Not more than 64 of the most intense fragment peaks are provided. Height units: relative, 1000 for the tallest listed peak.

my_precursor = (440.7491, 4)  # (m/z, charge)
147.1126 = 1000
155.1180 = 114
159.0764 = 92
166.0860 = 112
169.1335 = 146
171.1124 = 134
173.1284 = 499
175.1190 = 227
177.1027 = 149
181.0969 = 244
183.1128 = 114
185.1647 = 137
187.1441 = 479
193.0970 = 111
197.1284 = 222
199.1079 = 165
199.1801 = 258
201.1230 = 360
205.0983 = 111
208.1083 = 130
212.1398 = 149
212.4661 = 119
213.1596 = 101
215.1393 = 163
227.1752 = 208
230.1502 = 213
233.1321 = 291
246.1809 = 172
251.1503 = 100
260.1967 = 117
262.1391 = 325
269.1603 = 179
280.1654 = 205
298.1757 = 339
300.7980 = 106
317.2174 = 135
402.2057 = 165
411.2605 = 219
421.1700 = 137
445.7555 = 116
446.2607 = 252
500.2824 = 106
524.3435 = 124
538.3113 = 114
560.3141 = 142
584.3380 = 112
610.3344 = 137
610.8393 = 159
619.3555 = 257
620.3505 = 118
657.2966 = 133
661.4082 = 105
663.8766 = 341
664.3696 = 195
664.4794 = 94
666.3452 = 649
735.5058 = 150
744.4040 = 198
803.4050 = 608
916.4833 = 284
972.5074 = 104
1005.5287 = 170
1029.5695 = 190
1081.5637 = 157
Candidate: FGTKPTVILHGYEAVK (confidence 99%)
Elemental formula: C83H130N20O22 | Share of listed intensity explained: 39% | Cleavages seen: 11 of 15 | Specificity: one end was not made by the enzyme | Order taken from the database: T3-K4, P5-V7, G11-Y12
Annotation:
y1	147.1126
y6	666.3452
y7	803.4050
y12++	663.8766
internal PTV	298.1757
y8	916.4833
y4	446.2607
internal PTVI	411.2605
internal PTV-H2O	280.1654
y9	1029.5695
y2	246.1809
y7++	402.2057
a2	177.1027
internal GYEA	421.1700
y3	317.2174
internal PTVIL	524.3435
y15+++	538.3113
b2	205.0983

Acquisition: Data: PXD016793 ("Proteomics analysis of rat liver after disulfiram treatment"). Species sampled: Rattus norvegicus. Protease for the digest: trypsin. The mass spectrometer used was Q Exactive, with HCD as the fragmentation method.